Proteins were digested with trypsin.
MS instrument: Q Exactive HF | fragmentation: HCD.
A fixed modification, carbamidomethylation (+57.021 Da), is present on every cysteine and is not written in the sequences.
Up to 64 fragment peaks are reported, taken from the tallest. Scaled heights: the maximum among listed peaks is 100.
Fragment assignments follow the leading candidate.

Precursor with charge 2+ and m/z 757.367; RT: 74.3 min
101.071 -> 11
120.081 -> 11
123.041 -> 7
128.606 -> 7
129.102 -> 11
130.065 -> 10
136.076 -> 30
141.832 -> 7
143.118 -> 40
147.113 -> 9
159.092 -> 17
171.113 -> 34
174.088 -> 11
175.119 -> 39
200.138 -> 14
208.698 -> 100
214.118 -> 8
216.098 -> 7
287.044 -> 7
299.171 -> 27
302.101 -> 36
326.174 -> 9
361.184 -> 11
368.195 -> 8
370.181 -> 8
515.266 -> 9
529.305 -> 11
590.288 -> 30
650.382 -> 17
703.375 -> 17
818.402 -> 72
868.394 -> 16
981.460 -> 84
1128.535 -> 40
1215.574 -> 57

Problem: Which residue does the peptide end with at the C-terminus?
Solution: Arginine (R)

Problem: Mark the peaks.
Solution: y1 = 175.119, y5 = 590.288, y6 = 703.375, y7 = 818.402, y8 = 981.460, y9 = 1128.535, y10 = 1215.574, b2 = 171.113, b3 = 299.171, b4-18 = 368.195, b5-18 = 515.266, a2 = 143.118, QS internal = 216.098, imm(Q) = 101.071, imm(F) = 120.081, imm(Y) = 136.076

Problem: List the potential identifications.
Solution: GIQSFYN[Deamidated]LSEQAR
Posterior probability: 0.99
Runners-up: none found

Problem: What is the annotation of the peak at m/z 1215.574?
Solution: m/z 1215.574 = y10; the last 10 residues (SFYNLSEQAR), charge 1+.

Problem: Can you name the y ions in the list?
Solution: y1, y5, y6, y7, y8, y9 and y10.

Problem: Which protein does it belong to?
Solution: Enolase (eno, A0A3S6QN75, Liquorilactobacillus hordei), residues 423 to 435.

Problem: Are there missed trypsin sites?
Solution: Zero.